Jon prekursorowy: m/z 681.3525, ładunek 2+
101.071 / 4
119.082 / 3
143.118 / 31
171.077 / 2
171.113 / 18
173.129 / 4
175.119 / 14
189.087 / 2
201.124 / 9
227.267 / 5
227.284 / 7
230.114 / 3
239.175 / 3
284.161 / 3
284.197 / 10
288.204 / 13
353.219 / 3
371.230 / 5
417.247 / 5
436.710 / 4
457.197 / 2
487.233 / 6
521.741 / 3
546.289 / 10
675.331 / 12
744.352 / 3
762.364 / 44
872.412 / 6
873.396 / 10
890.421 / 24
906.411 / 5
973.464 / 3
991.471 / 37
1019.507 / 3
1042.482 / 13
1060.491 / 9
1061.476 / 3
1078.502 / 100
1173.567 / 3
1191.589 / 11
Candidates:
1. GLISTQSEEEIR | 99%
Mods: none | Calculated monoisotopic mass: 1360.6834 Da | Mass error: +5.2 ppm | Share of listed intensity explained: 90% | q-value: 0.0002 | Neutral mass: 1360.690 Da
Interpreted peaks:
101.071 / 4 immonium Q
119.082 / 3 n/a
143.118 / 31 a2+
171.077 / 2 int. ST-H2O
171.113 / 18 b2+
173.129 / 4 int. IS-CO
175.119 / 14 y1+
189.087 / 2 int. ST
201.124 / 9 int. IS
227.267 / 5 n/a
227.284 / 7 n/a
230.114 / 3 int. TQ
239.175 / 3 n/a
284.161 / 3 n/a
284.197 / 10 b3+
288.204 / 13 y2+
353.219 / 3 b4-H2O+
371.230 / 5 b4+
417.247 / 5 y3+
436.710 / 4 y7-H2O++
457.197 / 2 n/a
487.233 / 6 y8-H2O++
521.741 / 3 n/a
546.289 / 10 y4+
675.331 / 12 y5+
744.352 / 3 y6-H2O+
762.364 / 44 y6+
872.412 / 6 y7-H2O+
873.396 / 10 y7-NH3+
890.421 / 24 y7+
906.411 / 5 n/a
973.464 / 3 y8-H2O+
991.471 / 37 y8+
1019.507 / 3 n/a
1042.482 / 13 n/a
1060.491 / 9 y9-H2O+
1061.476 / 3 y9-NH3+
1078.502 / 100 y9+
1173.567 / 3 y10-H2O+
1191.589 / 11 y10+

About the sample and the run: Digestion enzyme: trypsin. Fragmentation was carried out by HCD.